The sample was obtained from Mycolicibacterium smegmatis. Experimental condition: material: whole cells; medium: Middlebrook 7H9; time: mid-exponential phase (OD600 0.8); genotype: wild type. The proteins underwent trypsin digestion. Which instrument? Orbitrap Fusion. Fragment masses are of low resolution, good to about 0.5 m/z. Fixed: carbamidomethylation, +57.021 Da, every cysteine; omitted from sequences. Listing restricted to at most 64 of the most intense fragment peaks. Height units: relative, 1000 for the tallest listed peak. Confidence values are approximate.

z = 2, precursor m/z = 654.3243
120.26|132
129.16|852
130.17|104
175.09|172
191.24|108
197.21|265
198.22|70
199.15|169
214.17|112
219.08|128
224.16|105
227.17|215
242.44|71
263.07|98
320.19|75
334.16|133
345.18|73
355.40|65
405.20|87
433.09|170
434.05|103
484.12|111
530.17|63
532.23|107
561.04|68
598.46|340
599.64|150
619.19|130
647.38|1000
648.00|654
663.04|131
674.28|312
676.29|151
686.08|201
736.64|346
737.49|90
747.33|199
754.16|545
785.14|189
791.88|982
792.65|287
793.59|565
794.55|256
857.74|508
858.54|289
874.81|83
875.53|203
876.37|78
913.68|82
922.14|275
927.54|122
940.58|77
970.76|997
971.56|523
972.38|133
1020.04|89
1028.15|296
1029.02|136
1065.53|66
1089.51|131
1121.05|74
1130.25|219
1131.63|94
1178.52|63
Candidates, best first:
1) FADVQAGELAMR	highly likely, 90%
Modifications: none | Formula: C56H90N16O18S | Mass error: +0.1 ppm | Explained intensity: 12% | Observed mass: 1306.634 Da | Order taken from the database: F1-A2, E8-M11
Annotated peaks: 875.53 [y8], 747.33 [y7], 175.09 [y1], 433.09 [b4], 676.29 [y6], 334.16 [b3], 1089.51 [y10], 619.19 [y5], 219.08 [b2], 191.24 [a2], 405.20 [a4], 876.37 [y8 iso1], 561.04 [b5]